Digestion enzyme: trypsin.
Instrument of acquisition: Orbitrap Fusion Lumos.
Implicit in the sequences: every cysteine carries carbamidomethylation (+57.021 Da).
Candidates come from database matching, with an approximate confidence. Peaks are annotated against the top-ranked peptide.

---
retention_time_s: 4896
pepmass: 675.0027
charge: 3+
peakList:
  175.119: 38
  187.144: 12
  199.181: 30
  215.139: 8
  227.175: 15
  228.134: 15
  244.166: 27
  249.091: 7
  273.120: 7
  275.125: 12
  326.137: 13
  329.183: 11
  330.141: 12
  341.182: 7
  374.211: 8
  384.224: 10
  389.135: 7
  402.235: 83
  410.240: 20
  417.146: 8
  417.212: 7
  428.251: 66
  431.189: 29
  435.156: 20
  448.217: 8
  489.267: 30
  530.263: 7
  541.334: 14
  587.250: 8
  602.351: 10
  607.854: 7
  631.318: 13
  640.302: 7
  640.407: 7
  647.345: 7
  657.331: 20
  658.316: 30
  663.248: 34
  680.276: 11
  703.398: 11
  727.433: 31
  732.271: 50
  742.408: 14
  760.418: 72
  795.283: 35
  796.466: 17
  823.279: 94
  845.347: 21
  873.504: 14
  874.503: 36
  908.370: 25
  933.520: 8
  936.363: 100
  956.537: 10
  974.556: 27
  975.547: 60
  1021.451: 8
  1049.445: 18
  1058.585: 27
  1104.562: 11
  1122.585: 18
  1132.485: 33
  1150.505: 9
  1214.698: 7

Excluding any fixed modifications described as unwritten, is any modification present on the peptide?
No, there is none to report.

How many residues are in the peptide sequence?
18 residues in total.

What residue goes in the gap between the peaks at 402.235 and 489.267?
The difference is 87.032, which corresponds to serine (S), residue mass 87.032.

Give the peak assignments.
402.24 -> y4, 489.27 -> y5 +S, 602.35 -> y6 +L, 703.40 -> y7 +T, 760.42 -> y8 +G, 873.50 -> y9 +L, 974.56 -> y10 +T, 275.13 -> b2 +HH, 435.16 -> b3 +C, 663.25 -> b5 +PM, 823.28 -> b6 +C, 936.36 -> b7 +L, 1049.45 -> b8 +I, 1150.51 -> b9 +T, 384.22 -> y4-H2O, 742.41 -> y8-H2O, 428.25 -> y9-H2O++, 956.54 -> y10-H2O, 417.15 -> b3-H2O, 1132.49 -> b9-H2O, 795.28 -> a6, 908.37 -> a7, 1021.45 -> a8, 187.14 -> int. IT-CO, 215.14 -> int. IT

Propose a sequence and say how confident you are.
HHCPMCLITLGTLSPGTK
Match probability: 99%
Lower-ranked matches: none in contention
Probably mixed in: IIM[Oxidation]TFSVIPSPK (2+), giving 227.18 -> b2, 244.17 -> y2, 374.21 -> b3, 541.33 -> y5, 640.41 -> y6, 727.43 -> y7, 874.50 -> y8, 975.55 -> y9, 1122.59 -> y10